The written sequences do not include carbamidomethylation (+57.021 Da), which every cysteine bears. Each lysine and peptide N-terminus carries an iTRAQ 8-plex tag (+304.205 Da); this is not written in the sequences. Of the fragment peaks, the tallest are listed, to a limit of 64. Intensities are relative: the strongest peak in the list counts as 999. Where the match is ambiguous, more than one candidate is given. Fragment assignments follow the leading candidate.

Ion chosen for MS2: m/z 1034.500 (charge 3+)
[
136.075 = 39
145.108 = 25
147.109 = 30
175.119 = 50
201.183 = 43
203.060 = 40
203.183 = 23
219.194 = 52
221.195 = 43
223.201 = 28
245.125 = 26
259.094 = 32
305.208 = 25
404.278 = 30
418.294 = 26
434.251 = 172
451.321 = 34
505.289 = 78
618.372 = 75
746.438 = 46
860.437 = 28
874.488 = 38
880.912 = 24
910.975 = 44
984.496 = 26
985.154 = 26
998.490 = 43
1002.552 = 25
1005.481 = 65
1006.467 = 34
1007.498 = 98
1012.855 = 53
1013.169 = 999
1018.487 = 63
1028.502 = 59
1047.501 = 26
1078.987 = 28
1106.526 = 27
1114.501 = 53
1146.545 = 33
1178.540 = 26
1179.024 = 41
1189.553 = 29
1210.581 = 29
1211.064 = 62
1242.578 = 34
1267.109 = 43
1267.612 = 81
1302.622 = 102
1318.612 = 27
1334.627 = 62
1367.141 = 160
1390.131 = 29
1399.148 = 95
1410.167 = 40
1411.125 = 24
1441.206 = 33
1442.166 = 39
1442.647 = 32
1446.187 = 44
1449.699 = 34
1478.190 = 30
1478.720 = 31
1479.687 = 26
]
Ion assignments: 136.075 is immonium Y | 175.119 is y1 | 245.125 is y2-NH3 | 434.251 is b1 | 505.289 is b2 | 618.372 is b3 | 746.438 is b4 | 860.437 is b13^2 | 874.488 is b5 | 998.490 is b15^2 | 1002.552 is b7 | 1005.481 is y8 | 1013.169 is p-CH4SO^3 | 1028.502 is p-H2O^3 | 1078.987 is y18^2 | 1106.526 is y9 | 1114.501 is y19^2 | 1178.540 is y20^2 | 1242.578 is y21^2 | 1302.622 is y23-CH4SO^2 | 1318.612 is y11-CH4SO | 1334.627 is y23^2
Candidate: EALQQAGFEVARDEM[Oxidation]TATNFYFSR
Chance of being right: 90%
Mods: oxidation on M15
Bond coverage: 11 of 23
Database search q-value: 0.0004
Taxon: Phaeodactylum tricornutum
Stretches of unproven order: F8-D13, E14-M15, A17-S23

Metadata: The sample was obtained from Phaeodactylum tricornutum. Protease: trypsin. Acquired on LTQ Orbitrap Velos.